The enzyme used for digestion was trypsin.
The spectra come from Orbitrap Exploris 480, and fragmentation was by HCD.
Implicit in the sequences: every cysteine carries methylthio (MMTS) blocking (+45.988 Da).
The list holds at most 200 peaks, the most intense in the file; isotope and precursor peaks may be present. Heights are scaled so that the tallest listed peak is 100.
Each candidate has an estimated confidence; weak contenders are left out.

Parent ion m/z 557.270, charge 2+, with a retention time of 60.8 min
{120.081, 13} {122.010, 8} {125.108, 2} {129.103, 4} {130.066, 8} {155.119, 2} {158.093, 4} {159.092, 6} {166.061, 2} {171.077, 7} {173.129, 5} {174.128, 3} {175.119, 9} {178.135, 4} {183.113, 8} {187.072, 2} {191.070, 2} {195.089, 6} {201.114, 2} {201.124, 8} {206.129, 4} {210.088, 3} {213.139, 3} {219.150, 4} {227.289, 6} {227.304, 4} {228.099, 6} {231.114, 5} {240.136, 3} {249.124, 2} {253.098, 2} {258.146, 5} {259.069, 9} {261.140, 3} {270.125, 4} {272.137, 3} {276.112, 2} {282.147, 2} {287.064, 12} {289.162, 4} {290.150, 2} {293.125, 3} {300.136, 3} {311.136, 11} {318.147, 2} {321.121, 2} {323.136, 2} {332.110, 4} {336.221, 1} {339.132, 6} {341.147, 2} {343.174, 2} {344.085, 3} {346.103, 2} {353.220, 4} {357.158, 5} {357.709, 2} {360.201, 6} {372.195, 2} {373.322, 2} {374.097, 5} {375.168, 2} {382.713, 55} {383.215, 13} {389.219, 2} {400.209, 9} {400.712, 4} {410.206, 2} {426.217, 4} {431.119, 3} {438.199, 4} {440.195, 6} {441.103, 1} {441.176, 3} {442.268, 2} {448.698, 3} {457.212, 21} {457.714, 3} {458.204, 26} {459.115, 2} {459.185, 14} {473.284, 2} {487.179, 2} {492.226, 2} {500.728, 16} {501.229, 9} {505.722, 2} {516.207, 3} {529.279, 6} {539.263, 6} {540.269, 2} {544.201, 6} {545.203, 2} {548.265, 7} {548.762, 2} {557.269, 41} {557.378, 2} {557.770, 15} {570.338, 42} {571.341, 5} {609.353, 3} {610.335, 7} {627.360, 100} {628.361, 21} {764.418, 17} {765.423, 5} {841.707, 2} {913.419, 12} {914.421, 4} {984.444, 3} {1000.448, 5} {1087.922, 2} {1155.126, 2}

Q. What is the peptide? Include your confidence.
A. LSCHGPLANR (0.99)

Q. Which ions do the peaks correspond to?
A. y1 at 175.12 | y2 at 289.16 | y3 at 360.20 | y4 at 473.28 | y5 at 570.34 | y6 at 627.36 | y7 at 764.42 | y7^2 at 382.71 | y8 at 913.42 | y8^2 at 457.21 | y9 at 1000.45 | y9^2 at 500.73 | b2 at 201.12 | b4 at 487.18 | b5 at 544.20 | y1-NH3 at 158.09 | y2-NH3 at 272.14 | y3-NH3 at 343.17 | y6-NH3 at 610.34 | y8-NH3^2 at 448.70 | b2-H2O at 183.11 | b3-H2O at 332.11 | a2 at 173.13 | a4 at 459.19 | a5 at 516.21 | prec-H2O^2 at 548.27 | prec^2 at 557.27 | HG internal at 195.09 | CH-CO internal at 259.07 | CH internal at 287.06 | CHG internal at 344.09 | SCH internal at 374.10 | SCHG internal at 431.12 | y7^2+i at 383.22 | y8^2+i at 457.71 | y9^2+i at 501.23 | b5+i at 545.20 | prec-H2O^2+i at 548.76 | prec^2+i at 557.77 | y5+i at 571.34 | y6+i at 628.36 | y7+i at 765.42 | y8+i at 914.42